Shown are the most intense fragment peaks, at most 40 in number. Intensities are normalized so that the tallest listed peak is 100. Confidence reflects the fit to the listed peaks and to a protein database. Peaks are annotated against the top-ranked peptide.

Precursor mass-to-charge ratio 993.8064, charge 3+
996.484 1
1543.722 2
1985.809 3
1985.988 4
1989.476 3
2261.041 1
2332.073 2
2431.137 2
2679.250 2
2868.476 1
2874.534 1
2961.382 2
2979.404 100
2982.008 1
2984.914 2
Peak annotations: y13 at 1543.722, y19 at 2261.041, y20 at 2332.073, y21 at 2431.137, y23 at 2679.250, precursor at 2979.404
Best candidate: NSVTFVAEQVSHHPPISAFYAEC(cam)FNK (prob. 0.60) / anything else (prob. 0.40)
Observed mass: 2978.397 Da

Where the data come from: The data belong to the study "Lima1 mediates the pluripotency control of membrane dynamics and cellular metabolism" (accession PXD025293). The sample originates from Mus musculus. Experimental condition: treatment: proximity-dependent biotinylation of Lima1 interactors; extract: anti-biotin antibody enrichment of biotinylated peptides. Digestion: trypsin. Note that the instrument was timsTOF Pro. Peaks come from MaxQuant's processed lists, in which most multiply charged fragments are given as 1+.